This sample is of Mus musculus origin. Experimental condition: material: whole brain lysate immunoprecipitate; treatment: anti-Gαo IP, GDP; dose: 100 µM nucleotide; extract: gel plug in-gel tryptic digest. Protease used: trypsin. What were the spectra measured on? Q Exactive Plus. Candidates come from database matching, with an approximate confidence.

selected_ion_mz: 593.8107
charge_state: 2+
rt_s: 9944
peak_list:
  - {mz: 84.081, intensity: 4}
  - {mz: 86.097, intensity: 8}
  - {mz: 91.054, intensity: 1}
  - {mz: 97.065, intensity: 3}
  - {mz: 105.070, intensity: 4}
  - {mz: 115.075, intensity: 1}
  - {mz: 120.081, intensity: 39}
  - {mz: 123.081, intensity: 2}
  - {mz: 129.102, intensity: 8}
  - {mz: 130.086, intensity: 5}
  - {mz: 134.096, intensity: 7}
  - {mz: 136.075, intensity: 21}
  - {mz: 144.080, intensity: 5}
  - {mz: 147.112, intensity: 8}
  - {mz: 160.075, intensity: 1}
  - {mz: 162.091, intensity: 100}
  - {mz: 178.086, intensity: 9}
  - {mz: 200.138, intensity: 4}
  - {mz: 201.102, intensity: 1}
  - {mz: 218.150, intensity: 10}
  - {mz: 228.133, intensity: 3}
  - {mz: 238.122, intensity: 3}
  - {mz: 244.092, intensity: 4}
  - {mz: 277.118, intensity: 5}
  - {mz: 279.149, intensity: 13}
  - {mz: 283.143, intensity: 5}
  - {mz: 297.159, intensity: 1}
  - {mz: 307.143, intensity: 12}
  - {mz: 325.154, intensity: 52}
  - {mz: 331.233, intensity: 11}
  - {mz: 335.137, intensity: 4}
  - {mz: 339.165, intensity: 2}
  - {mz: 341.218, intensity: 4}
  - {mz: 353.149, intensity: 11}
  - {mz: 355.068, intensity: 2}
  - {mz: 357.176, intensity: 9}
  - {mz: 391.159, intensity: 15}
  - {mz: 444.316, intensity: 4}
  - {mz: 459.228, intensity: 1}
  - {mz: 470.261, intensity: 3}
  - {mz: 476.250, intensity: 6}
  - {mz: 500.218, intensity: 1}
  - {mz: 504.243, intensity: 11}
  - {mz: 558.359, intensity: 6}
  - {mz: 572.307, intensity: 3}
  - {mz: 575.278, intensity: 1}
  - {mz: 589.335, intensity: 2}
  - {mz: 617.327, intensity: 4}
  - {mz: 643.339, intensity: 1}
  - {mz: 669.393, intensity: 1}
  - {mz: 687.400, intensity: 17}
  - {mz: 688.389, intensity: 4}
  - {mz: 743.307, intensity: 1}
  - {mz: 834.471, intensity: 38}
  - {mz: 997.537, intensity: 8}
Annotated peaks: y1 147.112; y2 218.150; y3 331.233; y4 444.316; y5 558.359; y6 687.400; y7 834.471; y8 997.537; b2 353.149; b3 500.218; b5 743.307; y1-H2O 129.102; y1-NH3 130.086; y2-H2O 200.138; y6-H2O 669.393; b2-H2O 335.137; a1 162.091; a2 325.154; int NL 228.133; int EN 244.092; int FE 277.118; int ENL-H2O 339.165; int NLL 341.218; int ENL 357.176; int FEN 391.159; int ENLL 470.261; int FENL 504.243; Imm-K-NH3 84.081; Imm-L/I 86.097; Imm-F 120.081; Imm-Y 136.075
Match: [+42.0106]-FYFENLLAK
How sure: 0.85
Modified residues: acetylation on the N-terminus | Molecular formula: C59H83N11O15 | Precursor mass error: -0.1 ppm | Bond coverage: 8 of 8 | Protein: Calcium/calmodulin-dependent protein kinase type II subunit beta (Camk2b, P28652) | Measured neutral mass: 1185.607 Da | Order not shown by the fragments: none